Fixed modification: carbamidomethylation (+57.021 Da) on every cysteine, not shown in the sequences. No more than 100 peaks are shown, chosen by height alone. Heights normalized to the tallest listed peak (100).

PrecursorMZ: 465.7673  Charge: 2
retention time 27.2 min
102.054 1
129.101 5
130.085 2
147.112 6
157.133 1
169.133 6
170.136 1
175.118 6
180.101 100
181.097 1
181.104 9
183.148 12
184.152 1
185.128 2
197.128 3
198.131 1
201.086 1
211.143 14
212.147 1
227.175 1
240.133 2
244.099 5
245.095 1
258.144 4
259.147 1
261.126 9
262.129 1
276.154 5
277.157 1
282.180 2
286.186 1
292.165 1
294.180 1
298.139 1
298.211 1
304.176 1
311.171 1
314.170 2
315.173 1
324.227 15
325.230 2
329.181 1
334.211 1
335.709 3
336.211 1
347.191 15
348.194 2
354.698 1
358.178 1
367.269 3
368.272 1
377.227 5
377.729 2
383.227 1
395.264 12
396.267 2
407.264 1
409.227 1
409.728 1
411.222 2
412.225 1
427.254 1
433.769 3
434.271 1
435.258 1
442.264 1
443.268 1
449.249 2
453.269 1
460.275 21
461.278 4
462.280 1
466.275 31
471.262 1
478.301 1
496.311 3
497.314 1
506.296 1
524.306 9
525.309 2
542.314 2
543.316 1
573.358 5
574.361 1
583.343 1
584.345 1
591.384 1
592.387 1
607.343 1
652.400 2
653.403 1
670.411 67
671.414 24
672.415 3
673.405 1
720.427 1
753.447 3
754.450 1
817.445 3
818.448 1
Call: IM[Oxidation]PILAEK
P(correct): 99%
Modifications: oxidation on M2; Precursor mass error: -6.0 ppm; Matched intensity: 55%; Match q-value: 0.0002; Taxon: Flavobacterium johnsoniae; Order not shown by the fragments: none
Fragment annotation:
y1	147.112
y2	276.154
y3	347.191
y4	460.275
y5	573.358
y6	670.411
y6++	335.709
y7	817.445
y7++	409.227
b2	261.126
b3	358.178
b4	471.262
y1-H2O	129.101
y1-NH3	130.085
y2-H2O	258.144
y3-H2O	329.181
y4-H2O	442.264
y6-H2O	652.400
y7-CH4SO	753.447
y7-CH4SO++	377.227
b2-CH4SO	197.128
b3-CH4SO	294.180
b4-CH4SO	407.264
b6-CH4SO	591.384
b7-CH4SO	720.427
a4	443.268
p-CH4SO++	433.769
int. ILA	298.211
int. LAE	314.170
int. PIL	324.227
int. PILA	395.264
int. ILAE	427.254
int. PILAE	524.306
imm E	102.054
b2-CH4SO 13C	198.131
y2-H2O 13C	259.147
b2 13C	262.129
y2 13C	277.157
int. LAE 13C	315.173
int. PIL 13C	325.230
y6++ 13C	336.211
y3 13C	348.194
y7-CH4SO++ 13C	377.729
int. PILA 13C	396.267
y7++ 13C	409.728
p-CH4SO++ 13C	434.271
y4 13C	461.278
y4 13C2	462.280
int. PILAE 13C	525.309
y5 13C	574.361
b6-CH4SO 13C	592.387
y6-H2O 13C	653.403
y6 13C	671.414
y6 13C2	672.415
y7-CH4SO 13C	754.450
y7 13C	818.448

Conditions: Species: Flavobacterium johnsoniae UW101. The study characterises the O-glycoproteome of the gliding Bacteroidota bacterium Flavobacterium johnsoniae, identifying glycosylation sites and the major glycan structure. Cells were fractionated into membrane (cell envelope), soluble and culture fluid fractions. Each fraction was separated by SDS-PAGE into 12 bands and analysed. Sample details: strain: UW101; material: soluble fraction; extract: SDS-PAGE gel bands, trypsin digest. The digest was prepared with trypsin. Recorded on Orbitrap Fusion Lumos.